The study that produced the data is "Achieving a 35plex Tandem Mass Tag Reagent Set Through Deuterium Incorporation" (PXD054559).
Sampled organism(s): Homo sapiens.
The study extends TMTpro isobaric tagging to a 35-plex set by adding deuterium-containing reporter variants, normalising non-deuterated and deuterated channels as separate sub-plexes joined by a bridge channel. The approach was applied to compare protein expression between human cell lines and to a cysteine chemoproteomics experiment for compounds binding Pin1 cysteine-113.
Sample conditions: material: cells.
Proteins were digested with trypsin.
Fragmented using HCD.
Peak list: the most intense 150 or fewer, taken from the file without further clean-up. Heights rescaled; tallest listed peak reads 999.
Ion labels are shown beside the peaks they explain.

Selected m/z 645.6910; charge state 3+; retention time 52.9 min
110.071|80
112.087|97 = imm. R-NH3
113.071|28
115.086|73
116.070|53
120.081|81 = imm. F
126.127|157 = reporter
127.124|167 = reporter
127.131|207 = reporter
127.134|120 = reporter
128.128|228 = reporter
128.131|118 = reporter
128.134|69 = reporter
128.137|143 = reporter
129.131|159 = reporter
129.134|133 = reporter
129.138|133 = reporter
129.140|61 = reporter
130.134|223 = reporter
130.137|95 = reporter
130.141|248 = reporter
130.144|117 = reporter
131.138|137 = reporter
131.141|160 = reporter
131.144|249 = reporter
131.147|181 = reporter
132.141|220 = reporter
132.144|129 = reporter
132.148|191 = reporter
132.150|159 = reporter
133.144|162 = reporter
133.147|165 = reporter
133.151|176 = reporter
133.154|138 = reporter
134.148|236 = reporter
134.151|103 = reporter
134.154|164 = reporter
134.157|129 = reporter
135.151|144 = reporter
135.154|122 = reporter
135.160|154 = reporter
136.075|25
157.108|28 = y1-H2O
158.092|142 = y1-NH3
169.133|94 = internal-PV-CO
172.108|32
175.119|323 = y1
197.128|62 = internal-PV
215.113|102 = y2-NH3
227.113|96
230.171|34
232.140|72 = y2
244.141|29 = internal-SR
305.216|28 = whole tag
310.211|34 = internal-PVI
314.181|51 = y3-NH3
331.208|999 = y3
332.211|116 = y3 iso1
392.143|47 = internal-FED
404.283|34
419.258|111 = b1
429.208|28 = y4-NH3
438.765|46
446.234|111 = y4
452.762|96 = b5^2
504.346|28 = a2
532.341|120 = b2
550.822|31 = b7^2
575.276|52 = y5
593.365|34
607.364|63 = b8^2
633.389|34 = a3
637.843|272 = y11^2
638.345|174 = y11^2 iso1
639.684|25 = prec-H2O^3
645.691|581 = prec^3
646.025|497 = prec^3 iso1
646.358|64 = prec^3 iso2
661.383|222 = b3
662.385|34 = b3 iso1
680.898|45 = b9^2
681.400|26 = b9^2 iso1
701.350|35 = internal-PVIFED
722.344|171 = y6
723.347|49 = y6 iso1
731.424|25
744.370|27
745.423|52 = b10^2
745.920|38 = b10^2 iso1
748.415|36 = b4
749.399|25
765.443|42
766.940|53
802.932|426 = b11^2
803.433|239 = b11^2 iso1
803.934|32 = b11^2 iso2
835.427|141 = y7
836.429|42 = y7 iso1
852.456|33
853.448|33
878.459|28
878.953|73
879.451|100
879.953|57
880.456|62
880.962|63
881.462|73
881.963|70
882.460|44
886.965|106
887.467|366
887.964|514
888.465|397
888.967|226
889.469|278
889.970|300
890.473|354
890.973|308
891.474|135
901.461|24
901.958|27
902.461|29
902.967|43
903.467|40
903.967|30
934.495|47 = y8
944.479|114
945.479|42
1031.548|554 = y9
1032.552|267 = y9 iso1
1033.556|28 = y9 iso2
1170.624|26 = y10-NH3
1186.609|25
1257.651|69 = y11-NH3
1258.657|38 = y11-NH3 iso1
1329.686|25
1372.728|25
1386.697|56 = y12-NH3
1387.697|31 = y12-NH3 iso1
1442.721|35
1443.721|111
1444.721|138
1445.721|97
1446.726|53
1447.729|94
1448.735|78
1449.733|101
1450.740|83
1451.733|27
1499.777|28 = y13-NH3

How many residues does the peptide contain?
The peptide has 14 residues.

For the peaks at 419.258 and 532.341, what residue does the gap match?
Gap: 113.083 | Match: leucine or isoleucine (L/I) | Residue mass: 113.084

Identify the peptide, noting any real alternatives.
  (tmtpro)-NLESRPVIFEDVGR [0.99]

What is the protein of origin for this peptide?
Mitochondrial-processing peptidase subunit alpha (PMPCA, Q10713), residues 438 to 451.

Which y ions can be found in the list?
y1, y2, y3, y4, y5, y6, y7, y8, y9 and y11.

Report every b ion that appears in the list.
b1, b2, b3, b4, b5, b7, b8, b9, b10 and b11.